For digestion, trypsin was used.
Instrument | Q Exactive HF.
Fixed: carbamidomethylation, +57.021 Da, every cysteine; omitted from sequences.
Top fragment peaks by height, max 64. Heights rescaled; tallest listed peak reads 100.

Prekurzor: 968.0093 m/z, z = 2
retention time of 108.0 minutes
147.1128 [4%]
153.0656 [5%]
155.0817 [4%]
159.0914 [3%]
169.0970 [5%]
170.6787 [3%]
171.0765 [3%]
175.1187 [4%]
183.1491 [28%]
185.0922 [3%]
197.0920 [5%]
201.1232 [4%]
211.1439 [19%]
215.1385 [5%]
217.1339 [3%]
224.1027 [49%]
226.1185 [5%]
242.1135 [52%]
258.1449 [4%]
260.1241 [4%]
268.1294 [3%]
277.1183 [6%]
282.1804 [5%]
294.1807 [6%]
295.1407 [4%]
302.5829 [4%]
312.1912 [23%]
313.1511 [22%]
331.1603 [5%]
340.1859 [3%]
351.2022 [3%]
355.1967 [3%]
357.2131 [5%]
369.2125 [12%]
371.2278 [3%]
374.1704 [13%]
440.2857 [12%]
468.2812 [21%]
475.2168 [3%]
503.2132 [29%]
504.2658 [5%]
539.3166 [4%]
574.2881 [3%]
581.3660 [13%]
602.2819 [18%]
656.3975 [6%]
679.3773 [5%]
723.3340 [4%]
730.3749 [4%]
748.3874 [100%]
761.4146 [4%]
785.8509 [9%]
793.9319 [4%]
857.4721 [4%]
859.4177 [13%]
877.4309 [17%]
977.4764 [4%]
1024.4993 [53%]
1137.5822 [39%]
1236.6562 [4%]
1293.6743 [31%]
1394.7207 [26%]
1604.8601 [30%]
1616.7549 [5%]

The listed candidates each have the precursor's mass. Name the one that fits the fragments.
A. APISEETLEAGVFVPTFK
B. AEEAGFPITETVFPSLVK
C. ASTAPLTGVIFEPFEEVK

ASTAPLTGVIFEPFEEVK (C).

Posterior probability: 99%
Ions assigned: 147.11 (y1), 169.10 (internal AP), 183.15 (internal PL-CO), 211.14 (internal PL), 215.14 (internal LT), 242.11 (b3-H2O), 258.14 (internal TGV), 260.12 (b3), 277.12 (internal FE), 282.18 (internal APL), 294.18 (internal PLT-H2O), 312.19 (internal PLT), 313.15 (b4-H2O), 331.16 (b4), 357.21 (y3-H2O), 369.21 (internal PLTG), 371.23 (internal LTGV), 374.17 (internal FEP), 468.28 (internal PLTGV), 503.21 (internal EPFE), 504.27 (y4), 581.37 (internal PLTGVI), 602.28 (internal PFEEV), 730.37 (y6-H2O), 748.39 (y6), 793.93 (y14-H2O++), 859.42 (y7-H2O), 877.43 (y7), 1024.50 (y8), 1137.58 (y9), 1236.66 (y10), 1293.67 (y11), 1394.72 (y12), 1604.86 (y14)